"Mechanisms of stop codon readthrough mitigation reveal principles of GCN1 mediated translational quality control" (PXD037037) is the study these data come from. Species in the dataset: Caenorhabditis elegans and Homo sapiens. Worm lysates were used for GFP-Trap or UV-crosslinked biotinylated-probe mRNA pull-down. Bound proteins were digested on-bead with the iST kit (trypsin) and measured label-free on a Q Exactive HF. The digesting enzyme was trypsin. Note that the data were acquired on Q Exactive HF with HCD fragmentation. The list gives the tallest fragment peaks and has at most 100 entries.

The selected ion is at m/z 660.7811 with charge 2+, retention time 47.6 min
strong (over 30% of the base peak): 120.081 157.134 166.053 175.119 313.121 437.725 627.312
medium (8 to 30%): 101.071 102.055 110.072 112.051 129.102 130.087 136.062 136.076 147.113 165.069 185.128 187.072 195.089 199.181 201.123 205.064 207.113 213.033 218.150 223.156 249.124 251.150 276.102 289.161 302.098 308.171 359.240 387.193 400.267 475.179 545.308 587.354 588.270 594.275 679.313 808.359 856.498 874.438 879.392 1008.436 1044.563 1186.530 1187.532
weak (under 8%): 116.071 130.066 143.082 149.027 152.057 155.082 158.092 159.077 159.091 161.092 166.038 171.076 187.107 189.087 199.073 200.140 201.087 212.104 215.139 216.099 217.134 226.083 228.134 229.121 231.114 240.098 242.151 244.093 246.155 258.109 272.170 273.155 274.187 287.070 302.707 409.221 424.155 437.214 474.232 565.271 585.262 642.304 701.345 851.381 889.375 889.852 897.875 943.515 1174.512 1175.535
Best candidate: GHLEQNEAEFM[Oxidation]
Assignment confidence: high
Modified residues: oxidation on M11; Molecular formula: C55H81N15O21S; Calculated monoisotopic mass: 1319.5452 Da; Precursor mass error: +1.8 ppm; Share of listed intensity explained: 29%; Cleavages seen: 9 of 10; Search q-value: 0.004; Organism: Caenorhabditis elegans; Precursor neutral mass: 1319.548 Da; Cleavage: one end was not made by the enzyme; Stretches of unproven order: G1-H2
Fragment annotation: 101.071 = immonium Q | 102.055 = immonium E | 110.072 = immonium H | 120.081 = immonium F | 166.053 = y1 | 195.089 = b2 | 249.124 = y2-CH4SO | 308.171 = b3 | 313.121 = y2 | 409.221 = a4 | 424.155 = y3-H2O | 437.214 = b4 | 565.271 = b5 | 679.313 = b6 | 808.359 = b7 | 879.392 = b8 | 1008.436 = b9